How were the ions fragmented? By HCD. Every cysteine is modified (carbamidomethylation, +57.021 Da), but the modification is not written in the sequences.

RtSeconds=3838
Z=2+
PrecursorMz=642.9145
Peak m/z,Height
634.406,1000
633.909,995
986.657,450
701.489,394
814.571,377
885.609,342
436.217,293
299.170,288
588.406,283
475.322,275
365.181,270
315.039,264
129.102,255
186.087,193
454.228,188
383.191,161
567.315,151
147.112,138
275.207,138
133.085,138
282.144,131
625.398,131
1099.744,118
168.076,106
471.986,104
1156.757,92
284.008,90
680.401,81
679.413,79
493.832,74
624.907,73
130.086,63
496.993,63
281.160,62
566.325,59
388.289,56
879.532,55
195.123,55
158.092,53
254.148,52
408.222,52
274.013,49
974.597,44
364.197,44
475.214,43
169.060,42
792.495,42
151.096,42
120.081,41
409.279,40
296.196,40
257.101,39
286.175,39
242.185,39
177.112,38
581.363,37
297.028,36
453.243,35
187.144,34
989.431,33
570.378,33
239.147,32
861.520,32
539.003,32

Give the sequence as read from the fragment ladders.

The 2+ precursor at m/z 642.9145 corresponds to a neutral mass of 1283.814 Da.

Beginning at water plus a proton (19.018), read the y ions from the C-terminus:
y1 147.112: +128.094 = K
y2 275.207: +128.095 = K
y3 388.289: +113.082 = L/I
y4 475.322: +87.033 = S
y5 588.406: +113.084 = L/I
y6 701.489: +113.083 = L/I
y7 814.571: +113.082 = L/I
y8 885.609: +71.038 = A
y9 986.657: +101.048 = T
y10 1099.744: +113.087 = L/I
y11 1156.757: +57.013 = G
Last y ion to MH+: 128.06 = Q

b ions in order from the N-terminus, measured from a proton (1.007):
b2 186.087: +185.080 = a gap, perhaps A + N, or G + Q
b3 299.170: +113.083 = L/I

We match the spectrum to QGLTALLLSLKK, calculated mass 1283.818 Da. Note that the steps do not separate L from I.

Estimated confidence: 99%
Fragment assignments: 129.102 is y(1)-H2O, 130.086 is y(1)-NH3, 147.112 is y(1), 158.092 is a(2), 168.076 is b(2)-H2O, 169.060 is b(2)-NH3, 186.087 is b(2), 242.185 is internal-LK, 275.207 is y(2), 281.160 is b(3)-H2O, 282.144 is b(3)-NH3, 286.175 is internal-LTA, 299.170 is b(3), 383.191 is b(4)-NH3, 388.289 is y(3), 453.243 is b(5)-H2O, 454.228 is b(5)-NH3, 475.322 is y(4), 493.832 is y(9) 2+, 566.325 is b(6)-H2O, 567.315 is b(6)-NH3, 588.406 is y(5), 633.909 is p-H2O 2+, 634.406 is p-NH3 2+, 679.413 is b(7)-H2O, 680.401 is b(7)-NH3, 701.489 is y(6), 792.495 is b(8)-H2O, 814.571 is y(7), 879.532 is b(9)-H2O, 885.609 is y(8), 986.657 is y(9), 1099.744 is y(10), 1156.757 is y(11)